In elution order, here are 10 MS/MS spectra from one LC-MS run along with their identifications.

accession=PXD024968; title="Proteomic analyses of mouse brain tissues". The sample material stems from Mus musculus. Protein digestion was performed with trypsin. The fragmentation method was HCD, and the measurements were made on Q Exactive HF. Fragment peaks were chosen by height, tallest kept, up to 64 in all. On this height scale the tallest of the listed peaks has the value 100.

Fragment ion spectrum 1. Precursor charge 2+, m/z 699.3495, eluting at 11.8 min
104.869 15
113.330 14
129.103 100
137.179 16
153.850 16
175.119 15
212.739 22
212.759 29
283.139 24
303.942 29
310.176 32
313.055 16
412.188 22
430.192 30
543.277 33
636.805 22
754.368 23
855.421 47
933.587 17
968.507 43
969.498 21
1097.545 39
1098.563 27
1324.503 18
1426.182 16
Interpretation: DGKELTSDNKYK (0.90)
Chemical formula: C59H96N16O23
Fragment matches: y2 = 310.18 | y6 = 754.37 | y7 = 855.42 | y8 = 968.51 | y9 = 1097.55 | b4 = 430.19 | b5 = 543.28 | y1-H2O = 129.10 | b3-H2O = 283.14

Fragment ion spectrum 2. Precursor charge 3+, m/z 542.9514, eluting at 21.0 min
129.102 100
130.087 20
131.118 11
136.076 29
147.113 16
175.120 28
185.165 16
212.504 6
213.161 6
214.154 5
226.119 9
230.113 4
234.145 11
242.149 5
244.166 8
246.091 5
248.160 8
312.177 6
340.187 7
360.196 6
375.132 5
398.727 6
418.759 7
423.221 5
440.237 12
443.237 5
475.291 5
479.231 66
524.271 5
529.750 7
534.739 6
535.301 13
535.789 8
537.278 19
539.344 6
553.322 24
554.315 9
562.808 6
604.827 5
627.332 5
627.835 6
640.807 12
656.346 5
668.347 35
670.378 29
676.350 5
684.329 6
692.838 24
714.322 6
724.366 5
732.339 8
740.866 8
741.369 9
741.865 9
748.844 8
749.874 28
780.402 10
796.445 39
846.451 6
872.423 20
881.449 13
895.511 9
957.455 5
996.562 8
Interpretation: KNMEQTVKDLQHR (0.99)
Chemical formula: C67H115N23O22S
Fragment matches: y1 = 175.12 | y2 = 312.18 | y3 = 440.24 | y4 = 553.32 | y5 = 668.35 | y6 = 796.45 | y6 2+ = 398.73 | y7 = 895.51 | y8 = 996.56 | y9 2+ = 562.81 | y10 2+ = 627.33 | y12 2+ = 749.87 | b6 = 732.34 | y11-NH3 2+ = 684.33 | y12-H2O 2+ = 740.87 | y12-NH3 2+ = 741.37 | b2-NH3 = 226.12 | b6-H2O = 714.32 | precursor-NH3 3+ = 537.28 | int(NME) = 375.13 | y10 2+ M+1 = 627.84 | y12-NH3 2+ M+1 = 741.87

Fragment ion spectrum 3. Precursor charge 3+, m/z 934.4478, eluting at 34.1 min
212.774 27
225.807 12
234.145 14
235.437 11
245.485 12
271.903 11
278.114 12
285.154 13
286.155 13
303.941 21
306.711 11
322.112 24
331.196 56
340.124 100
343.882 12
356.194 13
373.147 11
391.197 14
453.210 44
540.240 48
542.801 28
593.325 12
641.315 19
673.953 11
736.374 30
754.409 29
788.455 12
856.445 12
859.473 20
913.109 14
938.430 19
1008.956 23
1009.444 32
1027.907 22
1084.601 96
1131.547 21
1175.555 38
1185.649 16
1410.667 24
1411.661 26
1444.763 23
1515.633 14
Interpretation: DSHISPVSDAC(cam)STGTTTPQASEKLPSK (0.99)
Chemical formula: C115H189N33O46S
Fragment matches: y2 = 234.15 | y3 = 331.20 | y7 = 788.46 | y8 = 859.47 | y10 = 1084.60 | y10 2+ = 542.80 | y11 = 1185.65 | y11 2+ = 593.33 | y14 = 1444.76 | y22 2+ = 1131.55 | b3 = 340.12 | b4 = 453.21 | b5 = 540.24 | b7 = 736.37 | b9 = 938.43 | b10 = 1009.44 | b15 = 1515.63 | b3-H2O = 322.11

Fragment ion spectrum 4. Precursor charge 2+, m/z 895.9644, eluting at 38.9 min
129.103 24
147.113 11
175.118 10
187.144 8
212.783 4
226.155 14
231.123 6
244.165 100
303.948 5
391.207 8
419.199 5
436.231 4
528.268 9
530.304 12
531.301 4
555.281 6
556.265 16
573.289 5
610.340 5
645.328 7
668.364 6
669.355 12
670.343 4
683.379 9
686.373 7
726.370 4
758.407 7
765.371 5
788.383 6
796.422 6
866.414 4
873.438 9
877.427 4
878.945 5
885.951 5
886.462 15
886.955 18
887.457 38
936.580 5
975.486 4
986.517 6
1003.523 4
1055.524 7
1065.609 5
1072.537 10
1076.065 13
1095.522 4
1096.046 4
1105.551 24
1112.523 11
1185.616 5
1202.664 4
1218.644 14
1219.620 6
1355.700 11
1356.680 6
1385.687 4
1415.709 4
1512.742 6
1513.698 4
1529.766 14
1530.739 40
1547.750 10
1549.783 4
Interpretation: QLGHHIGFLSVQDDPK (0.90)
Chemical formula: C80H123N23O24
Fragment matches: y1 = 147.11 | y2 = 244.17 | y7 = 788.38 | y10 = 1105.55 | y11 = 1218.64 | y12 = 1355.70 | y14 = 1549.78 | b4 = 436.23 | b5 = 573.29 | b6 = 686.37 | b14 = 1547.75 | y1-H2O = 129.10 | y2-H2O = 226.16 | b4-NH3 = 419.20 | b5-H2O = 555.28 | b5-NH3 = 556.27 | b6-H2O = 668.36 | b6-NH3 = 669.36 | b7-NH3 = 726.37 | b8-NH3 = 873.44 | b9-NH3 = 986.52 | b13-NH3 = 1415.71 | b14-H2O = 1529.77 | b14-NH3 = 1530.74 | b14-H2O 2+ = 765.37 | precursor-H2O 2+ = 886.96 | precursor-NH3 2+ = 887.46

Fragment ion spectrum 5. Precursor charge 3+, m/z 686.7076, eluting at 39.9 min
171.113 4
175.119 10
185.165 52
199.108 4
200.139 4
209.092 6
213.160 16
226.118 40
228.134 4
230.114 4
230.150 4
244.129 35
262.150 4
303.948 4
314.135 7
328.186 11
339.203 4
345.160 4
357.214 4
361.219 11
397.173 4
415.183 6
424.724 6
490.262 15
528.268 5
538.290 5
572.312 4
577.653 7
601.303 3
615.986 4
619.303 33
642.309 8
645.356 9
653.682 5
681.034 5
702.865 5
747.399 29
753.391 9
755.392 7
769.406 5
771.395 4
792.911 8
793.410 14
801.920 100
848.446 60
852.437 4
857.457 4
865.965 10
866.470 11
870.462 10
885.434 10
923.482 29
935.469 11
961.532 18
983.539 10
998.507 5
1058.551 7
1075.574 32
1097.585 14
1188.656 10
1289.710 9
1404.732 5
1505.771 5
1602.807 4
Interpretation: VIDKPTDTLNITKEEVSR (0.99)
Chemical formula: C88H152N24O32
Fragment matches: y1 = 175.12 | y2 = 262.15 | y3 = 361.22 | y4 = 490.26 | y5 = 619.30 | y6 = 747.40 | y7 = 848.45 | y7 2+ = 424.72 | y8 = 961.53 | y9 = 1075.57 | y9 2+ = 538.29 | y10 = 1188.66 | y11 = 1289.71 | y11 2+ = 645.36 | y12 = 1404.73 | y12 2+ = 702.87 | y13 = 1505.77 | y13 2+ = 753.39 | y14 2+ = 801.92 | y15 2+ = 865.97 | y16 2+ = 923.48 | y16 3+ = 615.99 | y17 3+ = 653.68 | b2 = 213.16 | b3 = 328.19 | b7 = 769.41 | b8 = 870.46 | b9 = 983.54 | b10 = 1097.59 | y9-NH3 = 1058.55 | y14-H2O 2+ = 792.91 | y14-NH3 2+ = 793.41 | y15-NH3 2+ = 857.46 | b8-H2O = 852.44 | a2 = 185.17 | precursor-NH3 3+ = 681.03 | int(PT-CO) = 171.11 | int(PT) = 199.11 | int(LN-CO) = 200.14 | int(LN) = 228.13 | int(TK) = 230.15 | int(DK) = 244.13 | int(PTD) = 314.14 | int(IDK) = 357.21 | int(PTDT) = 415.18 | int(PTDTL) = 528.27 | int(PTDTLN) = 642.31 | y15 2+ M+1 = 866.47

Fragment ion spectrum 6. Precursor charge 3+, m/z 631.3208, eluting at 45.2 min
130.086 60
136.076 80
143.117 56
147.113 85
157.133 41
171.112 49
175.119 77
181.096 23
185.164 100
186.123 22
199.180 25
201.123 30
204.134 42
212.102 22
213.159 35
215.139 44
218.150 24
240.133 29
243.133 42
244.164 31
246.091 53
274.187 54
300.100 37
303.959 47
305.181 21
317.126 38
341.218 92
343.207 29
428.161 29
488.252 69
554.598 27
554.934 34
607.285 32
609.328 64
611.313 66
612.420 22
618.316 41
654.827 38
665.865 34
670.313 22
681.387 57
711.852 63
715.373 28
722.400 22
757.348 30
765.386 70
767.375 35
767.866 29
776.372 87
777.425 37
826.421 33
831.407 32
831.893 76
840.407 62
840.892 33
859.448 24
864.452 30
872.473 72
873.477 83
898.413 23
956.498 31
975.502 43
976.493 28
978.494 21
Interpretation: VLQENSPTFSDLTERR (0.90)
Chemical formula: C80H130N24O29
Fragment matches: y1 = 175.12 | y10 2+ = 611.31 | y11 2+ = 654.83 | y12 2+ = 711.85 | y13 2+ = 776.37 | y14 2+ = 840.41 | b2 = 213.16 | b3 = 341.22 | y14-NH3 2+ = 831.89 | a2 = 185.16

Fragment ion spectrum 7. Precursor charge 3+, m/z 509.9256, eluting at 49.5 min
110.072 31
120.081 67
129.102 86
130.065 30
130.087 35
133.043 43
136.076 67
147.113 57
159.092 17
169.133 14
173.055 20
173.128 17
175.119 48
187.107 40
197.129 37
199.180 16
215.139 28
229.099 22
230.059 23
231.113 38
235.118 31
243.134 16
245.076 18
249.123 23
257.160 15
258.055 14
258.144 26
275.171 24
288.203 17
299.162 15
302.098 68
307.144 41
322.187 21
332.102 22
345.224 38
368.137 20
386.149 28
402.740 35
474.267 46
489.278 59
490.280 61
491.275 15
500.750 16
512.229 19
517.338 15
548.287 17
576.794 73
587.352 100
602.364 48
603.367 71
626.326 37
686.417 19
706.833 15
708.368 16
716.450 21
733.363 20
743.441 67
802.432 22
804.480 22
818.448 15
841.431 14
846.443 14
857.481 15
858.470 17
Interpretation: EFVSDRFVQIC(cam)K (0.90)
Chemical formula: C68H106N18O20S
Fragment matches: y1 = 147.11 | y2 = 307.14 | y4 = 548.29 | y9 2+ = 576.79 | y10 2+ = 626.33 | y1-H2O = 129.10 | y1-NH3 = 130.09 | a2 = 249.12 | Imm-F = 120.08 | Imm-C(cam) = 133.04

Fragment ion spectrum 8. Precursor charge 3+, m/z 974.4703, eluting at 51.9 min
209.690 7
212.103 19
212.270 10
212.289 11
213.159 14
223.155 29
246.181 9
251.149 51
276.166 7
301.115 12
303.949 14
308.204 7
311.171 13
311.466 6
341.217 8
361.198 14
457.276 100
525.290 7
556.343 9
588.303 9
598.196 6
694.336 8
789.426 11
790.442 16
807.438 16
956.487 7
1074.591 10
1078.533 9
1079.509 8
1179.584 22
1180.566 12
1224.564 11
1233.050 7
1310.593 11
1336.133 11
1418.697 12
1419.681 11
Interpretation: HLQDVTLKEGQTC(cam)TMTC(cam)QFSVPNVK (0.90)
Chemical formula: C123H201N35O41S3
Fragment matches: y2 = 246.18 | y4 = 457.28 | y5 = 556.34 | y7 = 790.44 | y9 = 1078.53 | y10 = 1179.58 | y23 2+ = 1336.13 | b2 = 251.15 | b7 = 807.44 | b21 2+ = 1233.05 | b3-H2O = 361.20 | b7-H2O = 789.43 | b21-NH3 2+ = 1224.56 | a2 = 223.16 | int(PN) = 212.10 | int(VPN) = 311.17

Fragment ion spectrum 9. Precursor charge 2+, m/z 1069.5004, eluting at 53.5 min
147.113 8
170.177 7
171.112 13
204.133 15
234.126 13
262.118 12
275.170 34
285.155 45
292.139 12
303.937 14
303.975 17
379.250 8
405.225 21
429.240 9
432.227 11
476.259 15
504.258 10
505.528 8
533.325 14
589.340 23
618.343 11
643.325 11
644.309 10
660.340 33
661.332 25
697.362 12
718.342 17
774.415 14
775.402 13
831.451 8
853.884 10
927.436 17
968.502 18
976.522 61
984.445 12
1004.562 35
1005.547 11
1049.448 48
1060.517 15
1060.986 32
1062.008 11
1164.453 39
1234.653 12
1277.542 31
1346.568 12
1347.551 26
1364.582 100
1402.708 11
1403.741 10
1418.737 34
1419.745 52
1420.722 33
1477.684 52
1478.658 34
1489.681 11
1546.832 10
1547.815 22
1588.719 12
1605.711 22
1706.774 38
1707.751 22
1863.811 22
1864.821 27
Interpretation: GINFTQLSIDNC(cam)DRNDAGK (0.99)
Chemical formula: C87H140N28O33S
Fragment matches: y1 = 147.11 | y2 = 204.13 | y3 = 275.17 | y6 = 660.34 | y9 = 1049.45 | y10 = 1164.45 | y11 = 1277.54 | y12 = 1364.58 | y13 = 1477.68 | y14 = 1605.71 | y15 = 1706.77 | y15 2+ = 853.88 | y16 2+ = 927.44 | y17 2+ = 984.45 | b2 = 171.11 | b3 = 285.16 | b4 = 432.23 | b6 = 661.33 | b7 = 774.42 | b13 = 1478.66 | b16 = 1863.81 | y12-H2O = 1346.57 | y12-NH3 = 1347.55 | y14-NH3 = 1588.72 | b6-H2O = 643.33 | b6-NH3 = 644.31 | precursor-NH3 2+ = 1060.99 | int(NF) = 262.12 | b16 M+1 = 1864.82

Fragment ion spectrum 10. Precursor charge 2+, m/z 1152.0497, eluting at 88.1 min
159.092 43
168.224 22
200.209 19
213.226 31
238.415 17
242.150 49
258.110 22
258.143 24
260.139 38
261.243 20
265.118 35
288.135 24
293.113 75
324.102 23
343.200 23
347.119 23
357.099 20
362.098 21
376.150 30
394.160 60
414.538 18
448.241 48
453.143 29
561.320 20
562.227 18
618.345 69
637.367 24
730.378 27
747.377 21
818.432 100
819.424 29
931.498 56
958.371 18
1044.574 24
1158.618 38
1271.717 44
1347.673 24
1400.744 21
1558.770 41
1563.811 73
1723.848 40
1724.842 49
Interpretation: YETWC(cam)YELNLIAEGLKATE (0.99)
Chemical formula: C104H155N23O34S
Fragment matches: y4 = 448.24 | y5 = 561.32 | y6 = 618.35 | y7 = 747.38 | y8 = 818.43 | y9 = 931.50 | y10 = 1044.57 | y11 = 1158.62 | y12 = 1271.72 | y13 = 1400.74 | y14 = 1563.81 | y15 = 1723.85 | b2 = 293.11 | b3 = 394.16 | b3-H2O = 376.15 | b4-H2O = 562.23 | a2 = 265.12 | int(TW-CO) = 260.14 | int(TW) = 288.14 | int(C(cam)Y) = 324.10 | int(C(cam)YE) = 453.14 | Imm-W = 159.09 | y15 M+1 = 1724.84